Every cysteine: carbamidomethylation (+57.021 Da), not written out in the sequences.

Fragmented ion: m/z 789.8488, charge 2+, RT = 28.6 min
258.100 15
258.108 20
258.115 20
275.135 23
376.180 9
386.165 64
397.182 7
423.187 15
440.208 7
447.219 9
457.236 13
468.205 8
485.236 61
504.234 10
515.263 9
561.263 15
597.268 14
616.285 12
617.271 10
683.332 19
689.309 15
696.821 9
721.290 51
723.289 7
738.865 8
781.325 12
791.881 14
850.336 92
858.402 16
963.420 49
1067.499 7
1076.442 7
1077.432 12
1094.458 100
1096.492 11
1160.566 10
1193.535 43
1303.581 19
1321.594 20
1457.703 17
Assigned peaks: 376.18 y4, 447.22 y5, 561.26 y6, 721.29 y7, 850.34 y8, 963.42 y9, 1094.46 y10, 1193.54 y11, 597.27 y11++, 1321.59 y12, 696.82 y13++, 258.11 b3, 386.17 b4, 485.24 b5, 858.40 b8, 1076.44 y10-H2O, 1077.43 y10-NH3, 1303.58 y12-H2O, 468.21 b5-NH3, 781.33 parent-NH3++
Best candidate: DAAQVMLECNADGGK [0.99]
Molecular formula: C62H103N19O25S2
Calculated monoisotopic mass: 1577.6814 Da
Matched intensity: 72%
Bonds covered: 10 of 14
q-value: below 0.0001
Precursor neutral mass: 1577.683 Da

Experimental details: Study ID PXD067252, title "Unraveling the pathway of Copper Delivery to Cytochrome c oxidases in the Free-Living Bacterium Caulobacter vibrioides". Sample source (organism): Caulobacter vibrioides NA1000. Sample conditions: strain: NA1000; material: whole cells. The enzyme used for digestion was trypsin. The data come from timsTOF Pro.